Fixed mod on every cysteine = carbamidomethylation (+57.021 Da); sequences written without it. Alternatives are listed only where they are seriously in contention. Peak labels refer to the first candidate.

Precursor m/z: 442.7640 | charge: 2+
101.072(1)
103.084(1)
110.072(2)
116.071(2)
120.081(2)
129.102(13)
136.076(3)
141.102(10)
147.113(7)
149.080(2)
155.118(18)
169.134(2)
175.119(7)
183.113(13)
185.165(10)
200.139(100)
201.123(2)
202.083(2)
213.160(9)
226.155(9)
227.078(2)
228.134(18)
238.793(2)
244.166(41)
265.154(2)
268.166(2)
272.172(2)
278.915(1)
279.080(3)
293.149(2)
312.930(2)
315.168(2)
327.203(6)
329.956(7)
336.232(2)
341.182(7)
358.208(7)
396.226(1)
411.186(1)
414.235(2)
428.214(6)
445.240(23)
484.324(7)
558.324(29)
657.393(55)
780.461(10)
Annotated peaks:
y1	147.11
y2	244.17
y3	358.21
y4	445.24
y5	558.32
y6	657.39
b2	228.13
b3	327.20
y1-H2O	129.10
y2-H2O	226.16
y3-NH3	341.18
y4-NH3	428.21
a2	200.14
internal LS-H2O	183.11
internal IV-CO	185.17
internal LS	201.12
internal SN	202.08
internal IV	213.16
internal LSN	315.17
internal VLSN	414.24
Candidate peptides: {"NIVLSNPK": 0.99}
Modifications: none; Theoretical neutral mass: 883.5127 Da; Protein match: Enoyl-CoA hydratase domain-containing protein 3, mitochondrial (ECHDC3, Q96DC8); Taxon: Homo sapiens; Precursor neutral mass: 883.513 Da; Order not shown by the fragments: N1-I2

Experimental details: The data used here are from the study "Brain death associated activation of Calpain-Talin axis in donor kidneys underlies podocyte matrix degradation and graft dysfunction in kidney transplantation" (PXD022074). Species: Homo sapiens. Recorded for this sample: run type: fraction series; material: kidney cortex biopsy, pooled; fraction: gel slice 22. Enzyme: trypsin. What were the spectra measured on? Q Exactive HF.